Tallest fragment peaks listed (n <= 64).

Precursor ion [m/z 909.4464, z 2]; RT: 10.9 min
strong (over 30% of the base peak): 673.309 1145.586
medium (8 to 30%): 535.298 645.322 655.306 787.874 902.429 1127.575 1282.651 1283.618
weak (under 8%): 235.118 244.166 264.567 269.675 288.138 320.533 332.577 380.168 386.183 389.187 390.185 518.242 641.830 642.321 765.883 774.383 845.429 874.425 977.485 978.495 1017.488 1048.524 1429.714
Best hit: GMVTFHPAGFTHGPHPK
Reliability: 99%
Mods: none | Mass error: -2.7 ppm | Bonds covered: 8 of 16 | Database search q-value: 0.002 | Observed mass: 1816.878 Da
Assigned peaks:
244.166 → y2
535.298 → y5
977.485 → y9
1048.524 → y10
1145.586 → y11
1282.651 → y12
641.830 → y12++
1429.714 → y13
765.883 → y14++
288.138 → b3
389.187 → b4
673.309 → b6
1283.618 → b12
787.874 → b15++
1127.575 → y11-H2O
518.242 → b5-H2O
655.306 → b6-H2O
645.322 → a6
235.118 → internal-HP
386.183 → internal-TFH
978.495 → y9 M+1

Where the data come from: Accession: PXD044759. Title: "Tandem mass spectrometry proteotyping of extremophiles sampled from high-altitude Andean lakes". Environmental isolates cultivated from high-altitude Andean lakes were identified by tandem mass spectrometry proteotyping and compared with 16S rRNA gene sequencing. This dataset holds the shotgun proteome of isolate SS13, a potential new genus related to Chromatiaceae/Alteromonadaceae, searched against a Rheinheimera pan-proteome and its own genome-derived database. The sample: organism: unclassified Chromatiaceae bacterium; strain: isolate SS13; material: cells. The protease here was trypsin. Instrument of acquisition: Q Exactive HF.